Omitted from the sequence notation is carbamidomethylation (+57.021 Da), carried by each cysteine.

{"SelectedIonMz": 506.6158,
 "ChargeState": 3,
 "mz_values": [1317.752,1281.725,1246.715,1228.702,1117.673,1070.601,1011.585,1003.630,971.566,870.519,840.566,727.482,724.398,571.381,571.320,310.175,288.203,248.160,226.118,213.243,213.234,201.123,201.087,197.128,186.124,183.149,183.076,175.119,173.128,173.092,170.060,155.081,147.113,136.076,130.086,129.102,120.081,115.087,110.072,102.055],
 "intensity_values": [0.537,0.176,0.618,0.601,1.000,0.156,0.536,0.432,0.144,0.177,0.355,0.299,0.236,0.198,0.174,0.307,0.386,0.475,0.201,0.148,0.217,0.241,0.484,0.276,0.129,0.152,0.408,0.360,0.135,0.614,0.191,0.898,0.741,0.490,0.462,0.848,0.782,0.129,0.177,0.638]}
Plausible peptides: {"EAAENYIRPLLTK": "99%"}
Mods: none
Mass error: +0.4 ppm
Matched intensity: 59%
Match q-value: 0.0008
Fragment annotation:
y9: 1117.673
y1-H2O: 129.102
y1: 147.113
a1: 102.055
y10: 1246.715
a2: 173.092
y10-H2O: 1228.702
y11: 1317.752
imm Y: 136.076
b2: 201.087
y2: 248.160
y1-NH3: 130.086
y8: 1003.630
b2-H2O: 183.076
y7: 840.566
y6: 727.482
y5: 571.381

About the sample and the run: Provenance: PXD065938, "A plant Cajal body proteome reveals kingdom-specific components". Sample from Nicotiana benthamiana. Conditions of this sample: material: leaf; extract: streptavidin-enriched biotinylated proteins; treatment: biotin labelling; method: Q Exactive HF, top7; pooled peak list. The enzyme used for digestion was trypsin. Multiply charged fragments may be listed at their singly charged m/z, since the data were charge-deconvoluted.